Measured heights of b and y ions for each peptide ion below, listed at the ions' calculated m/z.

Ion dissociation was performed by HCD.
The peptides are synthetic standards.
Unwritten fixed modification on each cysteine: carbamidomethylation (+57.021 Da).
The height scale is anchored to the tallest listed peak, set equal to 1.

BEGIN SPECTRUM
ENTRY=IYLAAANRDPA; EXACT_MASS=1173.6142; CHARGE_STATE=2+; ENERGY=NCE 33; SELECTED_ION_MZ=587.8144
(277.155 1.000) <b2>
(785.390 0.900) <y8>
(898.474 0.780) <y9>
(714.353 0.710) <y7>
(643.316 0.380) <y6>
(390.239 0.200) <b3>
(187.108 0.190) <y2>
(572.279 0.180) <y5>
(1061.537 0.140) <y10>
(988.521 0.100) <b9>
(458.236 0.040) <y4>
(461.276 0.040) <b4>
(302.135 0.020) <y3>
(357.680 0.020) <y7++>
(449.741 0.020) <y9++>
(532.313 0.020) <b5>
(393.199 0.010) <y8++>
(873.494 0.010) <b8>
END SPECTRUM

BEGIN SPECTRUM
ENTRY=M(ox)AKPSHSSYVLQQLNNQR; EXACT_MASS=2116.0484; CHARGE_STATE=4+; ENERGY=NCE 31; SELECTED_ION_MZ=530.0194
(552.761 1.000) <b10++>
(531.263 0.740) <y4>
(503.227 0.510) <b9++>
(609.303 0.420) <b11++>
(644.347 0.400) <y5>
(772.406 0.250) <y6>
(673.332 0.210) <b12++>
(417.220 0.130) <y3>
(421.695 0.130) <b8++>
(737.361 0.090) <b13++>
(175.119 0.080) <y1>
(219.080 0.050) <b2>
(1104.514 0.050) <b10>
(303.178 0.040) <y2>
(1217.598 0.040) <b11>
(378.179 0.030) <b7++>
(900.465 0.030) <y7>
(1005.446 0.030) <b9>
(322.677 0.020) <y5++>
(334.663 0.020) <b6++>
(386.707 0.020) <y6++>
(449.224 0.020) <b12+++>
(668.318 0.020) <b6>
(842.383 0.020) <b8>
(347.175 0.010) <b3>
(491.910 0.010) <b13+++>
(1275.680 0.010) <y10>
END SPECTRUM

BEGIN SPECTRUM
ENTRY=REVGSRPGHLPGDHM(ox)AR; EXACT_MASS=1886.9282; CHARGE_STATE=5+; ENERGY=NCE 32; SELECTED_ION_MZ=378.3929
(488.757 1.000) <b9++>
(420.228 0.520) <b8++>
(400.179 0.300) <y7++>
(246.156 0.110) <y2>
(175.119 0.090) <y1>
(343.191 0.080) <b6++>
(351.653 0.080) <y6++>
(702.299 0.080) <y6>
(286.151 0.070) <b2>
(326.174 0.070) <b9+++>
(839.448 0.070) <b8>
(393.191 0.060) <y3>
(530.250 0.060) <y4>
(545.299 0.060) <b10++>
(265.629 0.040) <y4++>
(267.122 0.040) <y7+++>
(323.142 0.020) <y5++>
(385.219 0.020) <b3>
(442.241 0.020) <b4>
(453.569 0.020) <b13+++>
(529.273 0.020) <b5>
(645.277 0.020) <y5>
(679.850 0.020) <b13++>
(680.339 0.020) <y12++>
(453.895 0.010) <y12+++>
END SPECTRUM

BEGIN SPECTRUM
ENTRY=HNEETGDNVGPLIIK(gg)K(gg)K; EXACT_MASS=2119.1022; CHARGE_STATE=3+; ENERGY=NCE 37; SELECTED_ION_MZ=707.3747
(897.333 1.000) <b8>
(631.389 0.820) <y3>
(389.251 0.740) <y2>
(783.290 0.720) <b7>
(744.473 0.710) <y4>
(857.557 0.570) <y5>
(252.109 0.480) <b2>
(1053.423 0.390) <b10>
(510.194 0.340) <b4>
(1124.715 0.270) <y8>
(1067.693 0.260) <y7>
(611.242 0.230) <b5>
(970.641 0.200) <y6>
(381.152 0.180) <b3>
(668.263 0.150) <b6>
(996.402 0.140) <b9>
(534.350 0.090) <y7++>
(498.704 0.080) <b9++>
(147.113 0.070) <y1>
(449.170 0.050) <b8++>
(1263.560 0.040) <b12>
(372.740 0.030) <y4++>
END SPECTRUM